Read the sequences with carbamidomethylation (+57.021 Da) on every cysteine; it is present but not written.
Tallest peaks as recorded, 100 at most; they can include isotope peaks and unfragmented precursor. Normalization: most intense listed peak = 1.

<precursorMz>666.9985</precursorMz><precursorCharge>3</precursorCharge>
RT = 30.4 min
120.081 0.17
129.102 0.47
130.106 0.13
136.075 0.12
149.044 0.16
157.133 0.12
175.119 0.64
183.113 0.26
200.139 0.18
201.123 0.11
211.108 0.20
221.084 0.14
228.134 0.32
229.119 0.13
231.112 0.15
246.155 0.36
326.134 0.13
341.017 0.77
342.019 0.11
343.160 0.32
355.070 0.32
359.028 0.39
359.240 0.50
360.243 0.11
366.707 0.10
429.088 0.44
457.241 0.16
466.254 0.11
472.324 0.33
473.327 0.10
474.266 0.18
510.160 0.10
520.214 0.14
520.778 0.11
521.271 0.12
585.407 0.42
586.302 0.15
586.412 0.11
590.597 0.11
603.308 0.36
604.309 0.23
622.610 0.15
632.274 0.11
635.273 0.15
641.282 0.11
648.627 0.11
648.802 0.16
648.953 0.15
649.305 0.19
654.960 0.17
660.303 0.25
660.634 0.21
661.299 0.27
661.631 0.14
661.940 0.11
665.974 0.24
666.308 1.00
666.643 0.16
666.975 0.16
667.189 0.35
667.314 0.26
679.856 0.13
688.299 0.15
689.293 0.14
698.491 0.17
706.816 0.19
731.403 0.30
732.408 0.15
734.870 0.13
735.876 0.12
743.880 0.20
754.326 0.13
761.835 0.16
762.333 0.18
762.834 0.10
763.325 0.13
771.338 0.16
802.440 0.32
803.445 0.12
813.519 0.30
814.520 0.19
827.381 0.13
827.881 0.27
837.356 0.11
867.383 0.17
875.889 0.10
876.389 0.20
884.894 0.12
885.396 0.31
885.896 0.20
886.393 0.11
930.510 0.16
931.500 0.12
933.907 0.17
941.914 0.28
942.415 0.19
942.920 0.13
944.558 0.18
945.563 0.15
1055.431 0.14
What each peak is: 120.081 imm(F), 175.119 y1, 246.155 y2, 359.240 y3, 360.243 y3 M+1, 472.324 y4, 473.327 y4 M+1, 585.407 y5, 586.412 y5 M+1, 698.491 y6, 813.519 y7, 814.520 y7 M+1, 837.356 b7, 944.558 y8, 945.563 y8 M+1, 1055.431 b9
Shortlist:
1. KFGCQTDM(ox)AMDLLILAR [very high, 98%]
Modified residues: oxidation on M8; Formula: C85H143N23O26S3; Calculated monoisotopic mass: 1997.9737 Da; Cleavages seen: 9 of 16; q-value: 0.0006; Observed mass: 1997.974 Da; Order not shown by the fragments: K1-D7, M8-A9

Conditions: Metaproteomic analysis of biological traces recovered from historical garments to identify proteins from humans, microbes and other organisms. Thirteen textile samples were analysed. For digestion, trypsin was used. Recorded on Orbitrap Astral.